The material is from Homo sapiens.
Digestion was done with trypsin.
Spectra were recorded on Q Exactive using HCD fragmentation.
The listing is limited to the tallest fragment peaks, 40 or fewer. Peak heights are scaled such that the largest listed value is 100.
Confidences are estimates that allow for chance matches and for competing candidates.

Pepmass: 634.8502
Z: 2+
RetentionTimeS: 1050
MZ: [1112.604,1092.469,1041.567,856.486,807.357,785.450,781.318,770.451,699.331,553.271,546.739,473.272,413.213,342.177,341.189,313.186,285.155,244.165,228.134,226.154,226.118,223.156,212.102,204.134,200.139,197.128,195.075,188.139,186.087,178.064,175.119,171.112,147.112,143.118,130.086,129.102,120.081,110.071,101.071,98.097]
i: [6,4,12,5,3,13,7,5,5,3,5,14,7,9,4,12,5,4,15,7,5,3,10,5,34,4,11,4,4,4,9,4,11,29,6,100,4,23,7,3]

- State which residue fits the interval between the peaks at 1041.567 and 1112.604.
  The separation is 71.037, consistent with alanine (A) at residue mass 71.037.

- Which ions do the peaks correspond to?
  * 129.102 = a1+
* 130.086 = y1-NH3+
* 147.112 = y1+
* 186.087 = internal AGG
* 200.139 = a2+
* 226.154 = internal KP
* 228.134 = b2+
* 285.155 = b3+
* 313.186 = internal PSK
* 342.177 = b4+
* 413.213 = b5+
* 473.272 = y5+
* 785.450 = y8+
* 856.486 = y9+
* 1041.567 = y12+
* 1112.604 = y13+

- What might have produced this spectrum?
  (+57.02)-VAGGAAPSKPASAK
Conf.: fairly confident, 85%
Alternatives: none

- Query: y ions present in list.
  y1, y5, y8, y9, y12 and y13.